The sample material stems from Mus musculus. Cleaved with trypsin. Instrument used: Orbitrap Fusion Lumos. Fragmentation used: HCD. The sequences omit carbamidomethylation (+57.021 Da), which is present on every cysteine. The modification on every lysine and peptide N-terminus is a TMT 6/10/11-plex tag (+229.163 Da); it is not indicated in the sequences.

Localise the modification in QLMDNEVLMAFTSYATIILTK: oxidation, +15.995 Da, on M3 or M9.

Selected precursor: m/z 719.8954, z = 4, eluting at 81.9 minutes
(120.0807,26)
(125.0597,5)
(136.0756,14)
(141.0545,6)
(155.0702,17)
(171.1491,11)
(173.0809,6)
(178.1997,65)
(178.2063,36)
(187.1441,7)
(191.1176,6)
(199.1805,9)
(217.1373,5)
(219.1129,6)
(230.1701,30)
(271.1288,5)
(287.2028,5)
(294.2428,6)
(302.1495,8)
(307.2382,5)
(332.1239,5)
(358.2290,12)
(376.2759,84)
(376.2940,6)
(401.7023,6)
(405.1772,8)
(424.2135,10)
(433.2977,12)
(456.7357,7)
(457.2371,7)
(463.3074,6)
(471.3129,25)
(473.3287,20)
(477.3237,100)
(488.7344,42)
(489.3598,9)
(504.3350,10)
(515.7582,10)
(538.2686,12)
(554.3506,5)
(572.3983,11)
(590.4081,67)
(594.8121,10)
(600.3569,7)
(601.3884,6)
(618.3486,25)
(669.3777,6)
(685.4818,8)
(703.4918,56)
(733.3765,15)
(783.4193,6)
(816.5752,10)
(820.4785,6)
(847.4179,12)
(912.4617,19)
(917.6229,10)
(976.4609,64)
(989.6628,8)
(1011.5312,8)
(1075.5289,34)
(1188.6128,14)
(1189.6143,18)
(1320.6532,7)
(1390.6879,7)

The answer is M3, corresponding to QLM(ox)DNEVLMAFTSYATIILTK. On the basis of b3+ at 618.3486, b6+ at 976.4609 and b7+ at 1075.5289, the site that fits is M3, not M9.

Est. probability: 99%
Peak annotations:
120.0807: imm F
136.0756: imm Y
191.1176: AF-CO internal
219.1129: AF internal
230.1701: cleaved tag
358.2290: b1+
376.2759: y1+
471.3129: b2+
477.3237: y2+
554.3506: b3-CH4SO+
572.3983: y3-H2O+
590.4081: y3+
618.3486: b3+
669.3777: b4-CH4SO+
685.4818: y4-H2O+
703.4918: y4+
733.3765: b4+
783.4193: b5-CH4SO+
816.5752: y5+
847.4179: b5+
912.4617: b6-CH4SO+
917.6229: y6+
976.4609: b6+
1011.5312: b7-CH4SO+
1075.5289: b7+
1188.6128: b8+
1189.6143: b8+ 13C
1390.6879: b10+